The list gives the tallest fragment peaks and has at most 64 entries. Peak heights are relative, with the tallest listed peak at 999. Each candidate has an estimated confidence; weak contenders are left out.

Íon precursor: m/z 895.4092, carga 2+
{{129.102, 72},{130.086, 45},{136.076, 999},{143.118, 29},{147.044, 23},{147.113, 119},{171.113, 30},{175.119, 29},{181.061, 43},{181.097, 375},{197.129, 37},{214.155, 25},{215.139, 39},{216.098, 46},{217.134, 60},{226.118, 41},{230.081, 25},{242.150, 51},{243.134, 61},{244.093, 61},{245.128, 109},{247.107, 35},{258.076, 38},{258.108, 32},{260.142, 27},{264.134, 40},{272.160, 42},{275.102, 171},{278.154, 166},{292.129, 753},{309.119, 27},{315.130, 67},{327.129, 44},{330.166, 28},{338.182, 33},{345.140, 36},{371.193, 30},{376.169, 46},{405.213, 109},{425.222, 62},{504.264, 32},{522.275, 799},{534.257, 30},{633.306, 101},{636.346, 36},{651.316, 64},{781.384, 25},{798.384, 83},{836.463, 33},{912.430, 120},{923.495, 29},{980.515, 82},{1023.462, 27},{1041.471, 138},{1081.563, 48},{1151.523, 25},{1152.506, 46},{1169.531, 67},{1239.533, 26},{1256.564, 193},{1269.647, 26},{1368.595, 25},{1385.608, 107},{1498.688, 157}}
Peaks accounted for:
m/z 147.113: y1+
m/z 278.154: y2+
m/z 425.222: y3+
m/z 522.275: y4+
m/z 651.316: y5+
m/z 798.384: y6+
m/z 912.430: y7+
m/z 1041.471: y8+
m/z 1169.531: y9+
m/z 1256.564: y10+
m/z 1385.608: y11+
m/z 1498.688: y12+
m/z 292.129: b2+
m/z 405.213: b3+
m/z 534.257: b4+
m/z 129.102: y1-H2O+
m/z 130.086: y1-NH3+
m/z 260.142: y2-H2O+
m/z 504.264: y4-H2O+
m/z 633.306: y5-H2O+
m/z 1023.462: y8-H2O+
m/z 1151.523: y9-H2O+
m/z 1152.506: y9-NH3+
m/z 1239.533: y10-NH3+
m/z 275.102: b2-NH3+
m/z 264.134: a2+
m/z 214.155: int QL-CO
m/z 215.139: int LE-CO
m/z 216.098: int SQ
m/z 217.134: int PF-CO
m/z 242.150: int QL
m/z 243.134: int LE
m/z 244.093: int EN
m/z 245.128: int PF
m/z 258.108: int QE
m/z 327.129: int ESQ-H2O
m/z 330.166: int LES
m/z 345.140: int ESQ
m/z 371.193: int QLE
m/z 376.169: int PFM
m/z 136.076: Y immonium
Candidate: YQLESQENFEPFMK [99%]
Mods: none
Elemental formula: C81H116N18O26S
Calculated monoisotopic mass: 1788.8029 Da
Bonds covered: 12 of 13
Precursor neutral mass: 1788.804 Da

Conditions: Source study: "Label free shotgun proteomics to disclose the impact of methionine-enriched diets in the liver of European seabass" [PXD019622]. Derived from Dicentrarchus labrax. The sample: material: liver; time: 85 days of feeding. The peptides come from proteins digested with trypsin. Tandem mass spectra were obtained on Q Exactive.